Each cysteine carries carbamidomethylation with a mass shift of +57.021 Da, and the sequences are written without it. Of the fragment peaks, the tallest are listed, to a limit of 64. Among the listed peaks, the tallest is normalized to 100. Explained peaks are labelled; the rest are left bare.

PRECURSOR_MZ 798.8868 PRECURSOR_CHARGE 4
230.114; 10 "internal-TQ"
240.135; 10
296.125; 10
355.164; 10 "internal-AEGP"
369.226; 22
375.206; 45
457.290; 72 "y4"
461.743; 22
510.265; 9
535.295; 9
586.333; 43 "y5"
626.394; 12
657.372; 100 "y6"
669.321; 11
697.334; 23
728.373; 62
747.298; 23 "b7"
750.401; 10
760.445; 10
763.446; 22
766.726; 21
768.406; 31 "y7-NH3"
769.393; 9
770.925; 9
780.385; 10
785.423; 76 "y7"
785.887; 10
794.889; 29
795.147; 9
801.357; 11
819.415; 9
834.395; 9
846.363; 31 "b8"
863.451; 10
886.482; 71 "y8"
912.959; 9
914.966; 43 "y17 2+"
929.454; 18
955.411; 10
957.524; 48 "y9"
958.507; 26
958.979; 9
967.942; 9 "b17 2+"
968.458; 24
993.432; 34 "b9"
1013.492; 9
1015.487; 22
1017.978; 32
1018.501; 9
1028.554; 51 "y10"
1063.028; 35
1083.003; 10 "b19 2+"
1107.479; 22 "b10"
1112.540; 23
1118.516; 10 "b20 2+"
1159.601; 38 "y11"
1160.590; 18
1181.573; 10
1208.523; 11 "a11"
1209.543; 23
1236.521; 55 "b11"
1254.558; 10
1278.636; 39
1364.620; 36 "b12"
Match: SADSDRDVFNEKPSKEEVMAATQAEGPKR, 0.99
PTMs: none
Elemental formula: C132H214N40O50S
Calculated mass: 3191.5153 Da
Matched intensity: 53%
Protein match: Peptidylprolyl isomerase domain and WD repeat-containing protein 1 (PPWD1, Q96BP3)
Protein positions: 461-489
Organism: Homo sapiens
Observed mass: 3191.518 Da

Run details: Organism: Homo sapiens. Cell lysates digested; peptides fractionated (HLB fractions), phosphopeptides enriched by IMAC (fractions 1, 2-3) or TiO2 (elutions 1, 2); non-enriched peptides also analysed; LC-MS/MS on Q Exactive, duplicate injections. The sample: material: cultured colon cancer cells; method: Q Exactive LC-MS/MS. Protease: trypsin. Fragmentation | HCD.